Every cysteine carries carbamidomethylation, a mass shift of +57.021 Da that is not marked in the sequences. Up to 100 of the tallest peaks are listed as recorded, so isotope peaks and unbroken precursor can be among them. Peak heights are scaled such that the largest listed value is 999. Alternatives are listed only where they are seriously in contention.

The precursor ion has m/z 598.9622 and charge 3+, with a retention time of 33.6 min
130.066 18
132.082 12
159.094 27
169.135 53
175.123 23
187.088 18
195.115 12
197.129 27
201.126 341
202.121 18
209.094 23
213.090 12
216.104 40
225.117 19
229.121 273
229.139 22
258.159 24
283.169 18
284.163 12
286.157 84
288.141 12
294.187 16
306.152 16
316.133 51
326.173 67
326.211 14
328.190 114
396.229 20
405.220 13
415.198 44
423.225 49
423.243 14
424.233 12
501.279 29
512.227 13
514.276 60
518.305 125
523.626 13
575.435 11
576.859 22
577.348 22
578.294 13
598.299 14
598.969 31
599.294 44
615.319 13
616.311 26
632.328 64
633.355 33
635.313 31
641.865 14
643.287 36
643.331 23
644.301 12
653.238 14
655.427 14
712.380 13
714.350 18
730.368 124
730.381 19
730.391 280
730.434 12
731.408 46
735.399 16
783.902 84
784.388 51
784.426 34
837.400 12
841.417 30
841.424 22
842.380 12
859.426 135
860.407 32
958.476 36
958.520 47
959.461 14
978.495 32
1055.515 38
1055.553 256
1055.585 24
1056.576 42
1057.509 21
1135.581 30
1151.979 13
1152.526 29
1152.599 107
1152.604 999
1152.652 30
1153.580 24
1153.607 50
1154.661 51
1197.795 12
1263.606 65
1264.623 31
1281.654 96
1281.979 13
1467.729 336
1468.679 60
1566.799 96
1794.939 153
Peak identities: 175.123: y(1) | 518.305: y(4) | 730.381: y(6) | 859.426: y(7) | 958.476: y(8) | 1055.553: y(9) | 1152.599: y(10) | 1281.654: y(11) | 1467.729: y(12) | 1566.799: y(13) | 783.902: y(13)++ | 229.121: b(2) | 328.190: b(3) | 514.276: b(4) | 837.400: b(7) | 501.279: y(4)-NH3 | 615.319: y(5)-H2O | 616.311: y(5)-NH3 | 712.380: y(6)-H2O | 841.417: y(7)-H2O | 1135.581: y(10)-NH3 | 632.328: y(11)-H2O++ | 201.126: a(2) | 169.135: internal PV-CO | 195.115: internal PP | 197.129: internal PV | 258.159: internal VW-CO | 286.157: internal VW | 316.133: internal WE | 326.173: internal PVE | 415.198: internal VWE | 423.225: internal EPPV | 159.094: imm W
Sequence: DIVWEPPVEPDNTKR
Match probability: 90%
Modifications: none; Chemical formula: C80H123N21O26; Mass error: -16.7 ppm; Intensity explained: 47%; Bond coverage: 10 of 14; Measured neutral mass: 1793.865 Da; Stretches of unproven order: D1-I2, P10-D11, N12-K14

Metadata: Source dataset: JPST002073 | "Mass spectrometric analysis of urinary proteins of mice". The sample under study is from Mus musculus. Sample conditions: material: urine. Enzyme used for proteolysis: trypsin. Tandem mass spectra were obtained on TripleTOF 5600.